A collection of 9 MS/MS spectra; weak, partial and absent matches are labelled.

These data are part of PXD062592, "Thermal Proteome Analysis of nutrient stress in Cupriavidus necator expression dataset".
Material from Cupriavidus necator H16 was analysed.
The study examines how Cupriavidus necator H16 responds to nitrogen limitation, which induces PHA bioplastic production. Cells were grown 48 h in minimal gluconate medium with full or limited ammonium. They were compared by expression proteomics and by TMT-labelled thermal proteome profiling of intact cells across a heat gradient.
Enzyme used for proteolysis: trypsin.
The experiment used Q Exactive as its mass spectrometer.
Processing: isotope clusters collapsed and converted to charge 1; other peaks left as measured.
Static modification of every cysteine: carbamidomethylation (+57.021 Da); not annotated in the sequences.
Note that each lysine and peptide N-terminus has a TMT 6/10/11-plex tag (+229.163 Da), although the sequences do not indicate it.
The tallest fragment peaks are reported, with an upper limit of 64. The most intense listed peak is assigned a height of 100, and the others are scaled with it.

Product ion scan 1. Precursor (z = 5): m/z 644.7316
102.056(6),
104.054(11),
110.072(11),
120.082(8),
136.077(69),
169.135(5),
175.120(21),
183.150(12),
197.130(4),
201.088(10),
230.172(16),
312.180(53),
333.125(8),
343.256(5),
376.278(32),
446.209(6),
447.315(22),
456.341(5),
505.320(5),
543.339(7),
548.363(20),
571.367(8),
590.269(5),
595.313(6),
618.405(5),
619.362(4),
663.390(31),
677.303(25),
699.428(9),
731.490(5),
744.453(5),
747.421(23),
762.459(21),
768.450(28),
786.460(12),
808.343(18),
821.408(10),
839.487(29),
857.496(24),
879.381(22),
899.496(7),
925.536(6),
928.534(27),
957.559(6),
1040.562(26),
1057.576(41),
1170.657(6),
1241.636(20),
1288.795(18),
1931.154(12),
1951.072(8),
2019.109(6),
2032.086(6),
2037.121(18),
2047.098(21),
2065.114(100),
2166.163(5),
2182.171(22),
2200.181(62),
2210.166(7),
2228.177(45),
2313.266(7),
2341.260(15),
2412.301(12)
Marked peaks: 175.120 = y_1 | 312.180 = y_2 | 590.269 = y_4 | 677.303 = y_5 | 808.343 = y_6 | 879.381 = y_7 | 925.536 = b_6 | 1040.562 = b_7 | 1951.072 = b_15 | 2065.114 = b_16 | 2228.177 = b_17 | 2341.260 = b_18 | 2412.301 = b_19 | 2047.098 = b_16-H2O | 2210.166 = b_17-H2O | 2037.121 = a_16 | 2200.181 = a_17 | 2313.266 = a_18 | 169.135 = internal PV-CO | 197.130 = internal PV | 102.056 = Imm-E | 104.054 = Imm-M | 110.072 = Imm-H | 136.077 = Imm-Y | 230.172 = whole tag
Sequences that fit:
  DRPVVEDGQIVIRPM(ox)NYLAMSYDHR (strong, 90%)

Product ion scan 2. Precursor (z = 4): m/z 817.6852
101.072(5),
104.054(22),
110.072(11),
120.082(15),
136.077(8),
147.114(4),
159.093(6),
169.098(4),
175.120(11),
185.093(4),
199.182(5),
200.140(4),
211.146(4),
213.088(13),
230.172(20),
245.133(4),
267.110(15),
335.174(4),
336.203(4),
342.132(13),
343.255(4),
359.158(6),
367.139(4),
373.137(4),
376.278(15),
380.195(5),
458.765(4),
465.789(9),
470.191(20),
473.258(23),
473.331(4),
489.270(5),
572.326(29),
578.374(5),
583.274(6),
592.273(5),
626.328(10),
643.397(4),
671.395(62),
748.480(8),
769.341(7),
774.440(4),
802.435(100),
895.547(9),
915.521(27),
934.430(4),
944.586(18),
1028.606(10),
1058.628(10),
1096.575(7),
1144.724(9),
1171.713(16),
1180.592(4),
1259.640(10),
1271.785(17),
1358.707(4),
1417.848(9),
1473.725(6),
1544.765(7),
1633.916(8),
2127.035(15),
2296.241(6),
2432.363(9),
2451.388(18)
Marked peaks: -
Sequences that fit: none found

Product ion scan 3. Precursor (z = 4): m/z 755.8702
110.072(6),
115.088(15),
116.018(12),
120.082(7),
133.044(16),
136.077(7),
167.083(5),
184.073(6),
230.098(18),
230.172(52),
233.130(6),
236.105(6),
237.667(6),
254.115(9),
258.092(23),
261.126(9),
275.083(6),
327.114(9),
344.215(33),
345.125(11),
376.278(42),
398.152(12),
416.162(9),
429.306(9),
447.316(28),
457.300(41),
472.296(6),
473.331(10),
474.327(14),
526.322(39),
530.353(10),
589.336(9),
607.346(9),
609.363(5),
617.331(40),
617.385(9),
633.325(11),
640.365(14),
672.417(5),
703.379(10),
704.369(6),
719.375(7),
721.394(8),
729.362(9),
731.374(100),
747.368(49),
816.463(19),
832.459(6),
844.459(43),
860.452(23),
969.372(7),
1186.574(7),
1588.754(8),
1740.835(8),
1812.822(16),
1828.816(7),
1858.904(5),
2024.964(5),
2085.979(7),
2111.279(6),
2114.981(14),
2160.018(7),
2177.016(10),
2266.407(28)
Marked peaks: -
Sequences that fit: unknown

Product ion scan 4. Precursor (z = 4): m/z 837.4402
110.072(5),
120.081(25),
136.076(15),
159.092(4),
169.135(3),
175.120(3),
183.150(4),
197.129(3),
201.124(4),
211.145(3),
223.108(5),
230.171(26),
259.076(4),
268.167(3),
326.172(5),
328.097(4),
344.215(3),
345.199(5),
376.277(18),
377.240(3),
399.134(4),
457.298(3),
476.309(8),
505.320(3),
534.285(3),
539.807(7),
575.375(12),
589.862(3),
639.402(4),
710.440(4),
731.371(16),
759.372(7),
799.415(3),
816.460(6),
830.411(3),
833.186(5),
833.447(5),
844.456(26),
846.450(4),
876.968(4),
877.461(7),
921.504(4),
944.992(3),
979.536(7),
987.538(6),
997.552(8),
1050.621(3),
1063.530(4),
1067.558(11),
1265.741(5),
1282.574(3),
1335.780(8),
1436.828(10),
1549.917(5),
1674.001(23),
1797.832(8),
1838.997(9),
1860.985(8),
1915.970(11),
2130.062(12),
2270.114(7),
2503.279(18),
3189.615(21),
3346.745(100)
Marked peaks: -
Sequences that fit: none found

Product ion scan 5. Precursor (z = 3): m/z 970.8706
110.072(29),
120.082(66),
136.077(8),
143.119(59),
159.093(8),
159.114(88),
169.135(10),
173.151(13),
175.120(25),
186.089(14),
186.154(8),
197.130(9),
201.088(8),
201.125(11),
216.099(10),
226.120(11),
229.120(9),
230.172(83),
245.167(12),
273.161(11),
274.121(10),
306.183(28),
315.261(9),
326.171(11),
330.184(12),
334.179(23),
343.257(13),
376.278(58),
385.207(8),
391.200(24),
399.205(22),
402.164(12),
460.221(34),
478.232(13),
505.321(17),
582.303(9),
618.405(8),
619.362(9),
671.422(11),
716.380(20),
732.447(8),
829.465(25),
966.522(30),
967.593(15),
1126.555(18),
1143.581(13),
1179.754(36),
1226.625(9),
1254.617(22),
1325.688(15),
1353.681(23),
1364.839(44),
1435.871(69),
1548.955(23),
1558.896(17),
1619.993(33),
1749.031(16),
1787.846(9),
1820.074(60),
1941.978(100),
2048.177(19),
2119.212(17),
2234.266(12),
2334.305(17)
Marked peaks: 175.120 = y_1 | 391.200 = y_6(2+) | 1364.839 = y_9 | 1435.871 = y_10 | 1548.955 = y_11 | 120.082 = Imm-F | 136.077 = Imm-Y | 230.172 = whole tag
Sequences that fit:
  MDVFEELATPIALKIREYSAR (very weak, 30%)

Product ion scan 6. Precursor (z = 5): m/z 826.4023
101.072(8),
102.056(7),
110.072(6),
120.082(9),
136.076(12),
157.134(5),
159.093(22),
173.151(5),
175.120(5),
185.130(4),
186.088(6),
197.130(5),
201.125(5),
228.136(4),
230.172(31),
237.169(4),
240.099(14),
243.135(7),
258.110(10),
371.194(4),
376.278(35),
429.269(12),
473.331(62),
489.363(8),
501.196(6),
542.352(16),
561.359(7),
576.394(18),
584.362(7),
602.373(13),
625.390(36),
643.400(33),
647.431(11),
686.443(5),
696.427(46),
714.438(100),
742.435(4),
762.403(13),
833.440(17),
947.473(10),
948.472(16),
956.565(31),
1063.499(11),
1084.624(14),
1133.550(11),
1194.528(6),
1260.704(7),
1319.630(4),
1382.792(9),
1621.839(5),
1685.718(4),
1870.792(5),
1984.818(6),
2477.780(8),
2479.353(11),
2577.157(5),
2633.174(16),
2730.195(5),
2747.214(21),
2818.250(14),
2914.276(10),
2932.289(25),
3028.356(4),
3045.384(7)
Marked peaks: -
Sequences that fit: no reliable match

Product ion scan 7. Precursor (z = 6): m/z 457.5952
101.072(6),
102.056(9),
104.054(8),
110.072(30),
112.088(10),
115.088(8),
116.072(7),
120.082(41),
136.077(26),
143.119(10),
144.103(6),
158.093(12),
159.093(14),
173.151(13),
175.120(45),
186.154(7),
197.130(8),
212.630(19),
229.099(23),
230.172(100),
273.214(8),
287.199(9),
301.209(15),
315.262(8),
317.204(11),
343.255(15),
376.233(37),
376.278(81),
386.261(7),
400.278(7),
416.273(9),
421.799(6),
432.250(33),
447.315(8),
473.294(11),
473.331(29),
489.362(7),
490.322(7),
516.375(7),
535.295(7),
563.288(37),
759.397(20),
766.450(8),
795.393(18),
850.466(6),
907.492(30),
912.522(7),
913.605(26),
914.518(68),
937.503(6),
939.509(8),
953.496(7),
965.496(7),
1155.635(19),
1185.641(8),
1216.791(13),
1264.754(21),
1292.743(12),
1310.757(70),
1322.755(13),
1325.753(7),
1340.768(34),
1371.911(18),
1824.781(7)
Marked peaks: 376.278 = y_1 | 490.322 = y_2 | 1155.635 = y_7 | 343.255 = b_1 | 473.294 = y_2-NH3 | 315.262 = a_1 | 102.056 = Imm-E | 104.054 = Imm-M | 136.077 = Imm-Y | 230.172 = whole tag
Sequences that fit:
  IENALTKDEILELYM(ox)NK (weak, 50%)

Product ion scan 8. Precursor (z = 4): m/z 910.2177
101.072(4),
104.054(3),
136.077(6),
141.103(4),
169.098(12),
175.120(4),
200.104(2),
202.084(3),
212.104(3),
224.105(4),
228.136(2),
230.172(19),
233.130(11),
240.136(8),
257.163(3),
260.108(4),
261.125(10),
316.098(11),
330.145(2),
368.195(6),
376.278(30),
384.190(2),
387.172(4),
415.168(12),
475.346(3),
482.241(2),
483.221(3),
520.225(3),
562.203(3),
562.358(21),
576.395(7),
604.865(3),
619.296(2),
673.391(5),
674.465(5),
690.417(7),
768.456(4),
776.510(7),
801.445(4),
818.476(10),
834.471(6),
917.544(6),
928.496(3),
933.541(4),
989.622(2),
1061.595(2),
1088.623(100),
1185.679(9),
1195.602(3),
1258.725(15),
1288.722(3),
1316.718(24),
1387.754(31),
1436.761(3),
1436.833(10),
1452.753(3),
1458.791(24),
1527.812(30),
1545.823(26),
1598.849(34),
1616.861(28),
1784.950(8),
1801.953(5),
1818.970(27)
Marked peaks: -
Sequences that fit: no confident match

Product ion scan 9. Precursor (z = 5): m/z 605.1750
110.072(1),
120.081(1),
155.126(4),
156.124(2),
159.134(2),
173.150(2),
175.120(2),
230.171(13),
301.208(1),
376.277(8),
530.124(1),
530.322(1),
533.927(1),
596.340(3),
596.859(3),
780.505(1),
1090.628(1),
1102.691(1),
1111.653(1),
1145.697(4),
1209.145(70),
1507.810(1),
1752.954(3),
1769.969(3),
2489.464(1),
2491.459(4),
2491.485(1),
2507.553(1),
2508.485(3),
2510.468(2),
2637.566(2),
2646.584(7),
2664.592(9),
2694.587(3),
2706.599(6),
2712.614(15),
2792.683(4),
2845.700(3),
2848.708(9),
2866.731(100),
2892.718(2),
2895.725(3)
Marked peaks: -
Sequences that fit: unknown